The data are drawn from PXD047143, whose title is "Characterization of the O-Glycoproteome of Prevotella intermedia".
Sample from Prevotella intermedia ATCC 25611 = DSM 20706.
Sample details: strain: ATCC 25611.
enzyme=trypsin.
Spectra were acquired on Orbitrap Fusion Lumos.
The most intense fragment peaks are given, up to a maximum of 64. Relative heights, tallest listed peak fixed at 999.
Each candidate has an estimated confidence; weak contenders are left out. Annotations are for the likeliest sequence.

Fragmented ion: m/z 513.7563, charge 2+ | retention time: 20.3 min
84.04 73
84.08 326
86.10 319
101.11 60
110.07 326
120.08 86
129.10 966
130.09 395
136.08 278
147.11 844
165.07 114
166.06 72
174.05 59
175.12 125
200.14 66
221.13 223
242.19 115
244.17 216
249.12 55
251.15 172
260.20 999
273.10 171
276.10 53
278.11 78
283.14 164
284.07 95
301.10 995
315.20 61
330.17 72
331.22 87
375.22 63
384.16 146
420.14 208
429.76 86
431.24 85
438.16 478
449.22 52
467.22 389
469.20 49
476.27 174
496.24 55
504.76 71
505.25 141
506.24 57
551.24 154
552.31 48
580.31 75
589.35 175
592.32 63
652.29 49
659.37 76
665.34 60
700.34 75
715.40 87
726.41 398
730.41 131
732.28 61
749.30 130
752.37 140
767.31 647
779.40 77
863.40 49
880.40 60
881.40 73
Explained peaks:
147.11: y1 +K
260.20: y2 +L
375.22: y3 +D
476.27: y4 +T
589.35: y5 +L
726.41: y6 +H
301.10: b2 +M[Oxidation]H[Oxidation]
438.16: b3 +H
551.24: b4 +L
652.29: b5 +T
767.31: b6 +D
384.16: b6^2+
880.40: b7 +L
129.10: y1-H2O
130.09: y1-NH3
242.19: y2-H2O
420.14: b3-H2O
749.30: b6-H2O
273.10: a2
251.15: internal HL
330.17: internal LTD
467.22: internal HLTD
505.25: internal H[Oxidation]HLT
84.08: K-NH3 immonium
86.10: L/I immonium
101.11: K immonium
110.07: H immonium
Assignment: M[Oxidation]H[Oxidation]HLTDLK (highly likely)
Mods: oxidation on M1 and oxidation on H2 | Monoisotopic mass: 1025.4964 Da | Precursor mass error: +1.6 ppm | Explained intensity: 73% | Cleavages seen: 6 of 7